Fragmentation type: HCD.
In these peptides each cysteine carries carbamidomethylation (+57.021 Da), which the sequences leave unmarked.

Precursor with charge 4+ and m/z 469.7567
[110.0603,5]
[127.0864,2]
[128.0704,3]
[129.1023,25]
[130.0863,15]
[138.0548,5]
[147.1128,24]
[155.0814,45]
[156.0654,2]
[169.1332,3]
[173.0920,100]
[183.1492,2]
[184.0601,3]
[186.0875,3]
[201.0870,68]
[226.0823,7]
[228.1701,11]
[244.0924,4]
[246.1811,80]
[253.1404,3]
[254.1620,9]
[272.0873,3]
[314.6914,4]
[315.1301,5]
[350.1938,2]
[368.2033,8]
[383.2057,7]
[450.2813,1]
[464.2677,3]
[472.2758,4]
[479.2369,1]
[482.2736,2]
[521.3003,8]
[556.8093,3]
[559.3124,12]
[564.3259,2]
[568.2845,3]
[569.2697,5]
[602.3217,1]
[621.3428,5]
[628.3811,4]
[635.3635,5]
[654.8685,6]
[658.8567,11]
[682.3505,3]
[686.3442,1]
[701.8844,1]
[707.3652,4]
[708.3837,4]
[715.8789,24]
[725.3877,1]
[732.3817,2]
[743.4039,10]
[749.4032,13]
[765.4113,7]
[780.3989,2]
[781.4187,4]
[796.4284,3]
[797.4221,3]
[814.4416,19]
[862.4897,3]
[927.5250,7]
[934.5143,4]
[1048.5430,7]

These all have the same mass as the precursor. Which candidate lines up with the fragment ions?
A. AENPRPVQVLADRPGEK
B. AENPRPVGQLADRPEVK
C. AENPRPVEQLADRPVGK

The answer is B.

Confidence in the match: very high
Peaks accounted for: y1-H2O+ 129.1023 | y1-NH3+ 130.0863 | y1+ 147.1128 | a2+ 173.0920 | GQ internal 186.0875 | b2+ 201.0870 | EN-H2O internal 226.0823 | y2-H2O+ 228.1701 | EN internal 244.0924 | y2+ 246.1811 | PR internal 254.1620 | y5++ 314.6914 | b3+ 315.1301 | NPR internal 368.2033 | RPE internal 383.2057 | PRPV internal 450.2813 | y8++ 464.2677 | y4+ 472.2758 | RPEV internal 482.2736 | y14+++ 521.3003 | y10++ 556.8093 | y15+++ 559.3124 | b5+ 568.2845 | y16+++ 602.3217 | y5+ 628.3811 | PRPVGQ internal 635.3635 | y12++ 654.8685 | y6-H2O+ 725.3877 | y6+ 743.4039 | y7-H2O+ 796.4284 | y7-NH3+ 797.4221 | y7+ 814.4416 | y8+ 927.5250